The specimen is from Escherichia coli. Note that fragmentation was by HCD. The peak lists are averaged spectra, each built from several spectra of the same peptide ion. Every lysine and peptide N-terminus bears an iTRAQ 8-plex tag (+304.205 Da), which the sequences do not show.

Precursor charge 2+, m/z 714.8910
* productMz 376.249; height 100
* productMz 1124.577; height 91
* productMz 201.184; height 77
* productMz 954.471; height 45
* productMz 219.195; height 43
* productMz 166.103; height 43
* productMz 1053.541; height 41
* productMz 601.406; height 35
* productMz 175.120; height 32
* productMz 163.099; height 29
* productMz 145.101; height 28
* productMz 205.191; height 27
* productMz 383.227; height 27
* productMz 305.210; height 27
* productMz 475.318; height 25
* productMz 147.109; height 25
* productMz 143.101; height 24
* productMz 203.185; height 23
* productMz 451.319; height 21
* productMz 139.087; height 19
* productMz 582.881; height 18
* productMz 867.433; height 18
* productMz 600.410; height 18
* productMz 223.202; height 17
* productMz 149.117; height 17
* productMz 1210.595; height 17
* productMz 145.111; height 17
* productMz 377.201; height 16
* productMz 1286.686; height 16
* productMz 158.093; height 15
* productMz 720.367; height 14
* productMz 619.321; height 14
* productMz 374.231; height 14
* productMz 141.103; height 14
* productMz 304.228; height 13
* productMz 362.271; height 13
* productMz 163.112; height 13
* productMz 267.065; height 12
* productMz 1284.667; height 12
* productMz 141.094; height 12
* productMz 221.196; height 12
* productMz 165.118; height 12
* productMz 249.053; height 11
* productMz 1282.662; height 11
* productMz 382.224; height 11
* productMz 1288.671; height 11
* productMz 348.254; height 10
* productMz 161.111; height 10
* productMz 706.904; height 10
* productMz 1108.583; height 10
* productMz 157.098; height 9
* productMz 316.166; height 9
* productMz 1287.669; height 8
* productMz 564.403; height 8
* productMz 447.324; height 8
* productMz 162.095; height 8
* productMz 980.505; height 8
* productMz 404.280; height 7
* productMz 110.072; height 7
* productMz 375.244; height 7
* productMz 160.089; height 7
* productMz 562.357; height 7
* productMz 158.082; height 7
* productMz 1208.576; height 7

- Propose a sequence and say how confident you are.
  AVSFTGGTATGR (near certain)

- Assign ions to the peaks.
  175.120 (y1) | 619.321 (y7) | 720.367 (y8) | 867.433 (y9) | 954.471 (y10) | 1053.541 (y11) | 376.249 (b1) | 475.318 (b2) | 562.357 (b3) | 158.093 (y1-NH3) | 316.166 (y3-NH3) | 348.254 (a1) | 447.324 (a2) | 305.210 (whole tag)

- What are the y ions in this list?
  y1, y7, y8, y9, y10 and y11.

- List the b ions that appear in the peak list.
  b1, b2 and b3.

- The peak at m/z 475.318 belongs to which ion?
  The peak at m/z 475.318 is assigned to b2, which represents the first 2 residues (AV), charge 1+.